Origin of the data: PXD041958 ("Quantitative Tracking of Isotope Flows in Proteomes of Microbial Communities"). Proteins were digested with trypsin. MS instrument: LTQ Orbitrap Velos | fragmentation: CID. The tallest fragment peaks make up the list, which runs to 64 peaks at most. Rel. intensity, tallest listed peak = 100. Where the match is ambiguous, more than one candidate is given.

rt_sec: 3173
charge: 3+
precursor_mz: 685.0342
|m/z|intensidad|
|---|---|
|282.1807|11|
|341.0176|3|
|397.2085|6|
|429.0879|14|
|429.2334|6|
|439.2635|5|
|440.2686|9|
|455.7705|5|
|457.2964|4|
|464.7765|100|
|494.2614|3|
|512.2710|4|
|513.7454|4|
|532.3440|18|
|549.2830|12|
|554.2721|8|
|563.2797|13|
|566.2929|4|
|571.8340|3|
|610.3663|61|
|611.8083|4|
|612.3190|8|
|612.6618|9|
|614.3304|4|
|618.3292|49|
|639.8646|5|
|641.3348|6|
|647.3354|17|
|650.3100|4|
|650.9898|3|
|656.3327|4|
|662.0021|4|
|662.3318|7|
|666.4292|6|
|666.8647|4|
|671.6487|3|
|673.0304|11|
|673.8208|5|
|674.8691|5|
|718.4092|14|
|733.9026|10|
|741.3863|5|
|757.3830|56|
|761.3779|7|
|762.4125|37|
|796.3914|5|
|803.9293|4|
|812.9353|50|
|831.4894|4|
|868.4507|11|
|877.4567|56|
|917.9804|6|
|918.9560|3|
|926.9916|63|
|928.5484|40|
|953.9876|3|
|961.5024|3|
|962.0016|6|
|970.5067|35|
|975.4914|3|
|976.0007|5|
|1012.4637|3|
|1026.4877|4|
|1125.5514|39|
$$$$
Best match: ISVQ(+0.98)TGTSHGGVPLADGSIKK (99%)
Modified residues: deamidation on Q4; Elemental formula: C88H149N25O31; Calculated mass: 2052.0851 Da; Mass error: -2.1 ppm; Intensity explained: 70%; Bonds covered: 13 of 20; Residues the ladder does not order: T7-S8, H9-G11, A15-D16, G17-K20
Annotation:
  282.1807 b3-H2O
  397.2085 internal PLAD
  429.2334 b4
  455.7705 y9-H2O^2+
  464.7765 y9^2+
  512.2710 b5-H2O
  513.7454 b11^2+
  532.3440 y5
  554.2721 b12-H2O^2+
  563.2797 b12^2+
  611.8083 b13^2+
  618.3292 y19^3+
  639.8646 y13^2+
  647.3354 y20^3+
  674.8691 y14-NH3^2+
  718.4092 y7
  733.9026 y15^2+
  761.3779 b16^2+
  762.4125 y16^2+
  803.9293 y17-H2O^2+
  812.9353 y17^2+
  831.4894 y8
  868.4507 y18-H2O^2+
  877.4567 y18^2+
  917.9804 y19-H2O^2+
  926.9916 y19^2+
  928.5484 y9
  953.9876 b20^2+
  961.5024 y20-H2O^2+
  962.0016 y20-NH3^2+
  970.5067 y20^2+
  1026.4877 b11
  1125.5514 b12